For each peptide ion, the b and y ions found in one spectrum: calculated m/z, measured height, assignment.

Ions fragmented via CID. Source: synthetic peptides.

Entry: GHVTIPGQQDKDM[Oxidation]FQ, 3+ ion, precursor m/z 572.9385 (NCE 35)
195.088 2 b2
294.145 15 y2
303.174 1 b6^2
331.685 1 b7^2
395.204 2 b4
395.714 24 b8^2
441.180 1 y3
459.743 21 b9^2
464.197 16 y7^2
508.288 43 b5
517.257 8 b10^2
528.227 4 y8^2
556.207 6 y4
581.304 1 b11^2
605.341 52 b6
638.818 6 b12^2
662.362 6 b7
684.302 9 y5
712.335 56 b13^2
761.864 3 y13^2
785.870 100 b14^2
790.421 15 b8
799.329 25 y6
927.388 20 y7

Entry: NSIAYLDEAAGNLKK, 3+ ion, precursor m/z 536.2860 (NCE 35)
202.082 8 b2
315.166 16 b3
351.219 3 y7^2
386.203 2 b4
415.740 3 y8^2
473.254 4 y9^2
502.335 8 y4
529.796 3 y10^2
559.356 2 y5
611.327 15 y11^2
630.393 3 y6
646.846 80 y12^2
701.430 1 y7
703.388 100 y13^2
730.873 1 b14^2
746.904 12 y14^2

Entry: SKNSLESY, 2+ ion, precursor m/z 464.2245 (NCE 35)
182.081 58 y1
216.134 21 b2
269.113 92 y2
330.177 5 b3
373.688 10 b7^2
398.156 27 y3
417.209 8 b4
420.709 2 y7^2
511.240 7 y4
530.293 47 b5
598.272 5 y5
659.336 100 b6
712.315 28 y6
746.368 63 b7

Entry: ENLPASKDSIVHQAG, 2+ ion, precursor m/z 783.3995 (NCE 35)
244.093 4 b2
275.135 2 y3
356.193 3 y7^2
357.177 8 b3
412.194 24 y4
454.230 3 b4
477.754 6 y9^2
511.262 11 y5
521.270 2 y10^2
525.267 3 b5
528.272 1 b10^2
577.806 3 b11^2
605.315 57 y12^2
612.299 7 b6
624.346 15 y6
646.336 27 b12^2
661.857 21 y13^2
710.365 100 b13^2
711.378 23 y7
718.878 14 y14^2
740.394 21 b7
745.884 78 b14^2
826.405 9 y8
855.421 7 b8
942.453 3 b9
954.500 28 y9
1041.532 11 y10
1055.537 13 b10
1112.569 4 y11
1154.605 23 b11
1209.622 51 y12
1291.664 17 b12
1322.706 2 y13

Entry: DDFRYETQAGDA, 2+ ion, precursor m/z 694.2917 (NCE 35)
205.082 2 y2
262.103 5 y3
333.140 11 y4
413.672 1 b6^2
461.199 7 y5
528.225 6 b8^2
534.231 10 b4
562.247 17 y6
563.744 19 b9^2
579.265 6 y10^2
592.254 14 b10^2
636.778 5 y11^2
649.768 100 b11^2
826.337 34 b6
854.353 6 y8
927.384 13 b7
1010.454 2 y9
1055.443 40 b8
1126.480 21 b9
1183.501 10 b10

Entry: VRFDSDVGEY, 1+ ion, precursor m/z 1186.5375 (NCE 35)
403.245 2 b3
518.272 40 b4
605.304 5 b5
720.331 100 b6
819.400 7 b7
876.421 6 b8
1005.464 46 b9
1087.469 1 y9